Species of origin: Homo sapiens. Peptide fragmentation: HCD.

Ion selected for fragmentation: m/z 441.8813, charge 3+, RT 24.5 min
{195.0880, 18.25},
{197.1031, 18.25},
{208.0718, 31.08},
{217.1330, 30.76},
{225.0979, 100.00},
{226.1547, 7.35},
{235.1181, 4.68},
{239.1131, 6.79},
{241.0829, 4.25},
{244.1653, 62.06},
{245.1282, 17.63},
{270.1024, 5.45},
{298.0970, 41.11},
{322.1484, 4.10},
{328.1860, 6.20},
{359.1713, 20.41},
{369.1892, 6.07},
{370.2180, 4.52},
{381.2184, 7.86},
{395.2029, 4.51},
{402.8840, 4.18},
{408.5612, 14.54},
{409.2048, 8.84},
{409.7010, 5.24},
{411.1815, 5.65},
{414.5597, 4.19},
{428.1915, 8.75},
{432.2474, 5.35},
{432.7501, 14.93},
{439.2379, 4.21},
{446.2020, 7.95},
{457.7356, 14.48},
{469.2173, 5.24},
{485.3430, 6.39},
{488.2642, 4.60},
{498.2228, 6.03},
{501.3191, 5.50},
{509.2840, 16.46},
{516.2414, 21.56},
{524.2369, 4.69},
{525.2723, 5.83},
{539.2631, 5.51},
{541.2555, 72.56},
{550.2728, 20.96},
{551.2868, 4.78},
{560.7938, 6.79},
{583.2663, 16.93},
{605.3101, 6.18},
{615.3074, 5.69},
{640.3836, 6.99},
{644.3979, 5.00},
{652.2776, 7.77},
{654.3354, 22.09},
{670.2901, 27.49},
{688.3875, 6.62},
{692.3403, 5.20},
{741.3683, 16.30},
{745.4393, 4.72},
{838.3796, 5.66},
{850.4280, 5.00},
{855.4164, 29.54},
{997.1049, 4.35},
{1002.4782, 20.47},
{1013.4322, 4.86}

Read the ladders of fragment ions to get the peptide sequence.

Precursor at m/z 441.8813 and 3+, hence neutral mass 1322.622 Da.

y fragments, read from the C-terminus, starting with one water and one proton (19.018):
y2 244.1653: +225.1475 = a mass that would fit K + P
y3 381.2184: +137.0531 = H
y4 541.2555: +160.0371 = C(+57.02)
y5 654.3354: +113.0799 = L/I
y6 741.3683: +87.0329 = S
y7 855.4164: +114.0481 = N
y8 1002.4782: +147.0618 = F
From: last y ion; to: whole peptide (MH+); difference: 321.15 = a gap of unknown composition

b series from the N-terminal end, starting value H+ (1.007):
b2 225.0979: +224.0906 = a mass that would fit H + S
b3 322.1484: +97.0505 = P
b4 469.2173: +147.0689 = F
b5 583.2663: +114.0490 = N
b6 670.2901: +87.0238 = S

What the steps support is (224.0906 Da)PFNSLC(cam)H(225.1475 Da); they leave the rest open. Leu and Ile weigh the same, so both are written L.

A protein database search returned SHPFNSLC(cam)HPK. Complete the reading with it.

224.0906 = SH (calculated 224.091)
225.1475 = PK (calculated 225.148)
Whole peptide: calculated 1322.619 Da, measured 1322.622.

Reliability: 99%
Marked peaks:
* 197.10 = a2
* 217.13 = int. PF-CO
* 225.10 = b2
* 226.15 = y2-H2O
* 235.12 = int. HP
* 244.17 = y2
* 245.13 = int. PF
* 270.10 = int. C(cam)H-CO
* 298.10 = int. C(cam)H
* 322.15 = b3
* 359.17 = int. PFN
* 381.22 = y3
* 411.18 = int. LC(cam)H
* 446.20 = int. PFNS
* 469.22 = b4
* 541.26 = y4
* 550.27 = y9^2+
* 583.27 = b5
* 652.28 = b6-H2O
* 654.34 = y5
* 670.29 = b6
* 741.37 = y6
* 838.38 = y7-NH3
* 855.42 = y7
* 1002.48 = y8